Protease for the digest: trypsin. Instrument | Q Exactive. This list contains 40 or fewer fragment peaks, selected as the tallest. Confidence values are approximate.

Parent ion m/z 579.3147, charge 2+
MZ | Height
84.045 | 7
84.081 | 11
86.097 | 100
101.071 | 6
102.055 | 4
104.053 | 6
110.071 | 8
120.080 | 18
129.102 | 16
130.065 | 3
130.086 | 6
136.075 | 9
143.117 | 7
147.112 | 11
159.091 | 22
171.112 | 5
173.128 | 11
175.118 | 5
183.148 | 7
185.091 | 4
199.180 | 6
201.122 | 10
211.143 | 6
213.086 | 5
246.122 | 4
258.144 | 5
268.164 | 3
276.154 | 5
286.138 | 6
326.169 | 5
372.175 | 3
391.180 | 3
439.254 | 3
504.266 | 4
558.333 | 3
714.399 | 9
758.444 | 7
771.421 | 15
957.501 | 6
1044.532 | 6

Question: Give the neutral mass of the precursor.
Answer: 1156.615 Da [(m/z − 1.00728) × 2].

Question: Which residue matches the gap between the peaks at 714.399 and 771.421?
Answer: The residue mass of glycine (G) is 57.021, which matches the gap of 57.022.

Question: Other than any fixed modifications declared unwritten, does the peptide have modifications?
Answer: Nope.

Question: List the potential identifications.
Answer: ISWGPLLDEK, 99%

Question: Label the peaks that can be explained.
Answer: [(84.05, "E-H2O immonium"), (84.08, "K-NH3 immonium"), (86.10, "L/I immonium"), (102.06, "E immonium"), (129.10, "y1-H2O"), (130.09, "y1-NH3"), (147.11, "y1"), (159.09, "W immonium"), (173.13, "a2"), (183.15, "PL-CO internal"), (201.12, "b2"), (211.14, "PL internal"), (258.14, "y2-H2O"), (268.16, "GPL internal"), (276.15, "y2"), (391.18, "y3"), (439.25, "PLLD internal"), (504.27, "y4"), (714.40, "y6"), (771.42, "y7"), (957.50, "y8"), (1044.53, "y9")]

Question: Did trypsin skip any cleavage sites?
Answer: No, none.